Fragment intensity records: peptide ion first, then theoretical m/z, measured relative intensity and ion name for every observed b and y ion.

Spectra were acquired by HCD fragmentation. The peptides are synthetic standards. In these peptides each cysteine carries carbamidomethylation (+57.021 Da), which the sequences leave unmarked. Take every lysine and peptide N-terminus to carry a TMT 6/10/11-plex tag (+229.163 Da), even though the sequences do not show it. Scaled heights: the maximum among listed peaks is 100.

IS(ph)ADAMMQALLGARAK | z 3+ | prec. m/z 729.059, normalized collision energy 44
337.729 6 y4^2+
343.254 88 b1
366.240 15 y5^2+
376.276 100 y1
422.782 11 y6^2+
447.313 56 y2
479.324 7 y7^2+
514.843 11 y8^2+
578.872 14 y9^2+
603.414 7 y3
644.392 14 y10^2+
674.451 7 y4
709.912 9 y11^2+
731.473 43 y5
745.431 59 y12^2+
767.354 19 b5
802.944 14 y13^2+
838.463 9 y14^2+
898.394 28 b6
957.641 19 y7
1028.678 27 y8
1029.435 7 b7
1156.736 19 y9
1287.777 13 y10
1418.817 9 y11

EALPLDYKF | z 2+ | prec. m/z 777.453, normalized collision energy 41
359.213 55 b1
430.250 100 b2
523.344 19 y2
543.334 62 b3
640.387 5 b4
686.407 48 y3
694.913 3 b8^2+
753.471 6 b5
801.434 15 y4
868.498 28 b6
914.518 5 y5
1011.571 45 y6
1031.561 4 b7
1124.655 4 y7
1195.692 5 y8

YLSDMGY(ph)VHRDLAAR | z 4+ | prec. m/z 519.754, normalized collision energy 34
175.119 8 y1
246.156 2 y2
313.182 1 y8^3+
317.193 2 y3
351.206 5 y6^2+
393.234 23 b1
413.199 8 y10^3+
419.736 11 y7^2+
430.277 8 y4
456.880 6 y11^3+
469.270 13 y8^2+
506.318 19 b2
545.304 3 y5
590.785 14 y9^2+
593.350 9 b3
619.296 100 y10^2+
684.816 23 y11^2+
701.405 2 y6
708.377 48 b4
742.329 8 y12^2+
785.845 2 y13^2+
896.439 1 b6

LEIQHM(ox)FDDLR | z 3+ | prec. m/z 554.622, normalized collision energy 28
175.119 6 y1
288.203 100 y2
403.230 8 y3
425.753 23 b5^2+
472.297 12 b2
475.213 10 y7^2+
499.271 15 b6^2+
518.257 4 y4
585.381 13 b3
630.318 4 b8^2+
665.325 19 y5
687.832 40 b9^2+
713.440 29 b4
812.361 12 y6
850.498 2 b5
949.420 4 y7

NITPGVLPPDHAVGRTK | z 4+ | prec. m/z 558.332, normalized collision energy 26
333.208 1 y7^3+
344.213 2 b1
376.276 6 y1
403.902 4 y9^3+
430.779 1 y6^2+
436.252 20 y10^3+
457.297 6 b2
477.323 2 y2
499.309 17 y7^2+
556.822 5 y8^2+
558.328 100 y14^3+
605.349 21 y9^2+
653.875 50 y10^2+
710.417 5 y11^2+
712.419 16 b5
721.404 1 b12^2+
788.462 2 y13^2+
811.488 18 b6
836.988 2 y14^2+
924.572 6 b7
997.610 1 y7

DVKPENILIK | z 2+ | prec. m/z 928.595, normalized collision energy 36
345.197 26 b1
376.276 100 y1
444.266 9 b2
489.360 29 y2
571.335 17 b6^2+
602.444 26 y3
627.877 24 b7^2+
684.419 29 b8^2+
706.966 13 y8^2+
715.528 8 y4
756.500 60 y9^2+
801.523 67 b3
829.571 11 y5
1027.619 9 b5
1055.666 74 y7
1141.662 21 b6
1254.746 24 b7
1367.830 26 b8
1412.924 6 y8
1480.914 14 b9

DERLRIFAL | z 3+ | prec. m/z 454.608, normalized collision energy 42
132.102 26 y1
203.139 9 y2
315.674 11 b3^2+
345.197 100 b1
372.216 3 b4^2+
444.793 6 y7^2+
450.267 5 b5^2+
463.292 2 y4
474.240 6 b2
506.809 1 b6^2+
509.314 25 y8^2+
580.343 2 b7^2+
619.393 6 y5
732.477 4 y6
743.425 2 b4

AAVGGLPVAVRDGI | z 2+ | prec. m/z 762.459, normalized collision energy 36
132.102 2 y1
189.123 2 y2
301.207 79 b1
304.150 2 y3
372.244 100 b2
413.743 1 y8^2+
460.251 9 y4
471.313 56 b3
528.334 16 b4
559.320 5 y5
585.356 36 b5
610.887 22 b11^2+
630.357 8 y6
668.401 43 b12^2+
696.912 5 b13^2+
698.440 75 b6
729.425 2 y7
795.493 2 b7
826.478 30 y8
894.561 11 b8
939.562 3 y9
965.598 8 b9
996.584 7 y10
1053.605 31 y11
1064.667 3 b10
1152.674 13 y12
1223.711 13 y13

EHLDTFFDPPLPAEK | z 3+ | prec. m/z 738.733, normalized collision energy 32
337.208 27 y4^2+
359.213 2 b1
362.695 8 b4^2+
376.276 8 y1
393.750 2 y5^2+
413.219 17 b5^2+
442.276 3 y6^2+
486.753 9 b6^2+
490.803 100 y7^2+
496.272 7 b2
505.318 10 y2
560.287 3 b7^2+
576.355 9 y3
609.356 4 b3
617.801 51 b8^2+
666.327 14 b9^2+
673.408 91 y4
714.854 3 b10^2+
724.383 12 b4
786.492 8 y5
825.430 7 b5
883.545 22 y6
972.499 8 b6
980.598 19 y7
1095.625 2 y8
1119.567 6 b7
1234.594 41 b8

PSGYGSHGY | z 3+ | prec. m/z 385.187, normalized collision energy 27
182.081 48 y1
239.103 25 y2
376.162 42 y3
414.255 15 b2
458.230 7 b7^2+
463.194 13 y4
471.276 22 b3
486.740 10 b8^2+
520.215 100 y5
683.278 12 y6
691.361 9 b5
740.300 41 y7
778.393 26 b6

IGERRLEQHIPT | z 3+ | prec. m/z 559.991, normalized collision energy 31
217.118 75 y2
330.202 2 y3
529.318 5 b3
542.327 7 b7^2+
575.328 4 y9^2+
606.357 10 b8^2+
674.886 100 b9^2+
731.428 59 b10^2+

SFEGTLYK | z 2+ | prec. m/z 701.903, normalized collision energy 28
317.202 81 b1
376.276 97 y1
464.271 41 b2
539.339 64 y2
593.313 100 b3
650.335 24 b4
652.423 35 y3
751.382 37 b5
753.471 18 y4
810.492 79 y5
864.466 36 b6
939.535 22 y6
1027.530 25 b7
1086.603 26 y7

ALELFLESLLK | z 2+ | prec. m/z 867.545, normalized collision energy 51
301.207 87 b1
376.276 21 y1
414.291 50 b2
489.360 9 y2
543.334 100 b3
602.444 2 y3
656.418 35 b4
689.476 2 y4
803.486 14 b5
916.570 3 b6
1045.613 2 b7

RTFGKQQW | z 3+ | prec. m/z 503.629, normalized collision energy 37
193.639 24 b1^2+
205.097 87 y1
244.163 30 b2^2+
317.697 9 b3^2+
333.156 13 y2
346.208 17 b4^2+
386.271 22 b1
487.319 11 b2
524.837 89 b5^2+
588.866 100 b6^2+
634.387 11 b3
652.896 43 b7^2+
691.409 87 b4
818.472 13 y4
875.494 33 y5
1022.562 26 y6
1123.610 13 y7